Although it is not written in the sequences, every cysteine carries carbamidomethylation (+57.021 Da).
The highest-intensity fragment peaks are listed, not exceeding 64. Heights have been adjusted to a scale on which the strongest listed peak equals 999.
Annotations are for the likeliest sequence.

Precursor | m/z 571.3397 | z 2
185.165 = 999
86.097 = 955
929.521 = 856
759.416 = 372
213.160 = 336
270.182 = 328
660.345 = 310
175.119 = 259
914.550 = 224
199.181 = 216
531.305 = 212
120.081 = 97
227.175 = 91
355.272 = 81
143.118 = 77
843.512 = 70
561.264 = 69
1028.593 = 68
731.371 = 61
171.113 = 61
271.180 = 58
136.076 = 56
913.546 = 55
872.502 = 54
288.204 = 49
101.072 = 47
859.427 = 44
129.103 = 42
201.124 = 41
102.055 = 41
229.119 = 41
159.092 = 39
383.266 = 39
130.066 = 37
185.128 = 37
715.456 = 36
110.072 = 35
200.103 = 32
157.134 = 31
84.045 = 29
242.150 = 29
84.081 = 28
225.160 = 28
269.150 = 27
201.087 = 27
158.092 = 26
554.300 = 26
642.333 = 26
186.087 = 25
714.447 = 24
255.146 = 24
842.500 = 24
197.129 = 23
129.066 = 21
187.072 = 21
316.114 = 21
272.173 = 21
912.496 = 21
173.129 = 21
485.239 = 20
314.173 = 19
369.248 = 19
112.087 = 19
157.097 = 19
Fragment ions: 175.119: y1 +R, 288.204: y2 +L, 531.305: y4 +GW, 660.345: y5 +E, 759.416: y6 +V, 872.502: y7 +L, 929.521: y8 +G, 1028.593: y9 +V, 213.160: b2 +LV, 270.182: b3 +G, 383.266: b4 +L, 158.092: y1-NH3, 271.180: y2-NH3, 642.333: y5-H2O, 912.496: y8-NH3, 185.165: a2, 355.272: a4, 129.103: int. VG-CO, 143.118: int. GL-CO, 157.097: int. VG, 171.113: int. GL, 187.072: int. EG, 201.124: int. VE-CO, 229.119: int. VE, 369.248: int. VGLV, 84.045: imm(E-H2O), 86.097: imm(L/I), 102.055: imm(E), 112.087: imm(R-NH3), 159.092: imm(W)
What it could be:
1. LVGLVEGWLR (confidence 99%)
Modifications: none
Chemical formula: C54H88N14O13
Intensity explained: 77%
Bonds covered: 8 of 9
Protein: MutT/nudix-family hydrolase (FRAAL0655, Q0RSX5)

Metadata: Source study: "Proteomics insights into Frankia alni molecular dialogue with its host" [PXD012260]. This one is from Frankia alni ACN14a. Conditions of this sample: strain: ACN14a. Proteins were digested with trypsin. The instrument in this experiment was Q Exactive.